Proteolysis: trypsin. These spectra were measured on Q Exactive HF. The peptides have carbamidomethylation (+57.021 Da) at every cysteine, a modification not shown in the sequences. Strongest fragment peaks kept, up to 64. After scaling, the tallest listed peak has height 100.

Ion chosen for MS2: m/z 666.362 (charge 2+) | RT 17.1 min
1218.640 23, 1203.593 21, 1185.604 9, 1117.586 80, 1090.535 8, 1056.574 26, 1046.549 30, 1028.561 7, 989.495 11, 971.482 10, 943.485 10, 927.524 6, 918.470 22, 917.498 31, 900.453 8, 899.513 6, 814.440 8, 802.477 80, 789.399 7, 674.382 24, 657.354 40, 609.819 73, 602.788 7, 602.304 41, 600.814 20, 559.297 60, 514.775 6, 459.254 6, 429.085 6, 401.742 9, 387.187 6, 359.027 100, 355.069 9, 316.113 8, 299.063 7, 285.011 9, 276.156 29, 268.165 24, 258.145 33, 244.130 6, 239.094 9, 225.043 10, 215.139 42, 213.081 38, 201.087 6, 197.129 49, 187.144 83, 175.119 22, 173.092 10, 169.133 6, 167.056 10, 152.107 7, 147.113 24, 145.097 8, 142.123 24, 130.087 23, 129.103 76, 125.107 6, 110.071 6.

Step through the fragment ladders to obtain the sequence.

With m/z 666.362 and charge 2+, the precursor has a neutral mass of 1330.709 Da.

y series | from C-terminus | start H2O + H+ (19.018):
y1 147.113: +128.095 = K
y2 276.156: +129.043 = E
y 674.382: +398.226 = a gap, not read here
y 802.477: +128.095 = K
y 917.498: +115.021 = D
y 1046.549: +129.051 = E
y 1117.586: +71.037 = A
y 1218.640: +101.054 = T
Remaining mass between the last y ion and MH+: 113.08 = L/I

In the b series, reading runs from the N-terminus and begins at a proton (1.007):
b2 215.139: +214.132 = perhaps L/I + T (order unknown)
b 814.440: +599.301 = a gap, not read here
b 927.524: +113.084 = L/I
b 1056.574: +129.050 = E
b 1185.604: +129.030 = E
Final b -> MH+ less water: 128.10 = K

Given the precursor mass, the b ion at 814.440 and the y ion at 674.382 break bonds that are 156.10 apart: R

LTAEDKRIEEK, calculated mass 1330.709 Da, is the peptide that was matched. The masses do not tell L from I, so that choice is not read from the ladders.

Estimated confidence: near certain
Annotated peaks: 187.144 a2, 1117.586 y9, 802.477 y6, 129.103 y1-H2O, 609.819 y10 2+, 559.297 y9 2+, 197.129 b2-H2O, 215.139 b2, 657.354 p-H2O 2+, 258.145 y2-H2O, 917.498 y7, 1046.549 y8, 276.156 y2, 1056.574 b9, 147.113 y1, 268.165 b3-H2O, 674.382 y5, 1218.640 y10, 130.087 y1-NH3, 600.814 y10-H2O 2+, 173.092 internal TA, 401.742 y6 2+, 1185.604 b10, 814.440 b7, 145.097 internal TA-CO, 316.113 internal AED, 244.130 internal DK, 927.524 b8, 387.187 y3-H2O, 514.775 y8-H2O 2+, 201.087 internal AE, 459.254 y7 2+